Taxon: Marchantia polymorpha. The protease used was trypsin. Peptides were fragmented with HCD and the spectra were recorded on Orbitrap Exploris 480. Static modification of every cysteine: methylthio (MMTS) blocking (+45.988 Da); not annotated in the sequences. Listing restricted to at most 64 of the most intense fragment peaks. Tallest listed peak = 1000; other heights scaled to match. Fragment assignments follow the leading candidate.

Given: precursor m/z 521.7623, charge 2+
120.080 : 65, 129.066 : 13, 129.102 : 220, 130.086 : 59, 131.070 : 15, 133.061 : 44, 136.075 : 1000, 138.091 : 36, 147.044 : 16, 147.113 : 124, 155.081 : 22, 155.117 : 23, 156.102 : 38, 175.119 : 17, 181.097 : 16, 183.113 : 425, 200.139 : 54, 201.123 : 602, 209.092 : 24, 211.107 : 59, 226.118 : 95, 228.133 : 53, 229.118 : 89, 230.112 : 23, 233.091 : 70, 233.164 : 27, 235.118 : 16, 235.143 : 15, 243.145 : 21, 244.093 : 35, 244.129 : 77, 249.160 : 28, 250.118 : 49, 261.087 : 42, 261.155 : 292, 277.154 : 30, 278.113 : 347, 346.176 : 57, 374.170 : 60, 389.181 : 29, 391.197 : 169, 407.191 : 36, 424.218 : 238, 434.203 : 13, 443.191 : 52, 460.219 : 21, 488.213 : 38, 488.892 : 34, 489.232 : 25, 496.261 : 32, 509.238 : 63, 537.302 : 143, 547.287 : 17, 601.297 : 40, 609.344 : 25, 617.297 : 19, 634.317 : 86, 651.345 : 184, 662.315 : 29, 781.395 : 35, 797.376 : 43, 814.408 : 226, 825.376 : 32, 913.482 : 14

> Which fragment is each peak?
imm. Y: 136.08
a2+: 201.12
internal YN: 278.11
y2+: 261.16
y3+: 424.22
y6+: 814.41
y1-H2O+: 129.10
y5+: 651.35
internal YNL: 391.20
y4+: 537.30
y1+: 147.11
b2+: 229.12
y5-NH3+: 634.32
y2-NH3+: 244.13
b3-H2O+: 374.17
y1-NH3+: 130.09
b2-H2O+: 211.11
internal NL-CO: 200.14
internal NL: 228.13
internal YN-CO: 250.12
y6-NH3+: 797.38
b5-H2O+: 601.30
b4-H2O+: 488.21
y3-NH3+: 407.19
internal LY: 277.15
internal LY-CO: 249.16
y2-H2O+: 243.15
y7+: 913.48

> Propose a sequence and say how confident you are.
EVYNLYNK
Probability correct: 99%

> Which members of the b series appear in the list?
b2.